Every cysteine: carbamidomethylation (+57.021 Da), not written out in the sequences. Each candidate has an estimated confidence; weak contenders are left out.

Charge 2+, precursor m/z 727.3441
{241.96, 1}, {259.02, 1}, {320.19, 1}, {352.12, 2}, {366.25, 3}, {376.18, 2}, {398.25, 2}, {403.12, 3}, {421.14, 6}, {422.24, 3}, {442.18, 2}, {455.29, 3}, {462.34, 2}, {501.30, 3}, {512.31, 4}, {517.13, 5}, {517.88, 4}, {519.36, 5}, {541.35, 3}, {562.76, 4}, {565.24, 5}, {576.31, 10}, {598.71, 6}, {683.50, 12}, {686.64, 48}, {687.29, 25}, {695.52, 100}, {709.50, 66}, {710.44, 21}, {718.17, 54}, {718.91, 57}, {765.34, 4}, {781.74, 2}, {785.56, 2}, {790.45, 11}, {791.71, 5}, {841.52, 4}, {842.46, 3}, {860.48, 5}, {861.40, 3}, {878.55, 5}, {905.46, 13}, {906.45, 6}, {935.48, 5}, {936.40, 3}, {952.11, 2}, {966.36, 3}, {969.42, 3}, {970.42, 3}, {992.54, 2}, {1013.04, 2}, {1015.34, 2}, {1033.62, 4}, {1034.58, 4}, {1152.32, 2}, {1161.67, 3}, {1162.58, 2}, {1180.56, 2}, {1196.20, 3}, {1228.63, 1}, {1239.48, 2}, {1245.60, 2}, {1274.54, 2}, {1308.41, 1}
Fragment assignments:
422.24	y3 +M(ox)QK
519.36	y4 +P
576.31	y5 +G
790.45	y7 +TL
905.46	y8 +D
1033.62	y9 +K
421.14	b3 +CPY
765.34	b6 +KDT
878.55	b7 +L
935.48	b8 +G
501.30	y4-H2O
403.12	b3-H2O
860.48	b7-H2O
1161.67	b10-H2O
718.17	p-H2O++
906.45	y8 iso1
936.40	b8 iso1
Best match: CPYKDTLGPM(ox)QK (very high)
Modified residues: oxidation on M10 | Formula: C62H100N16O20S2 | Calculated monoisotopic mass: 1452.6741 Da | Precursor mass error: -0.3 ppm | Intensity explained: 25% | Backbone bonds with an ion: 7 of 11 | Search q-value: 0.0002 | Protein match: Eukaryotic translation initiation factor 3 subunit G (EIF3G, O75821) | Protein positions: 169-180 | Order not shown by the fragments: C1-Y3, M10-K12

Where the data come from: The sample under study is from Homo sapiens. Recorded for this sample: strain: MCF-7; material: cells; extract: immunoprecipitate, in-gel trypsin digest. Protease: trypsin. Fragment tolerance: 0.5 m/z.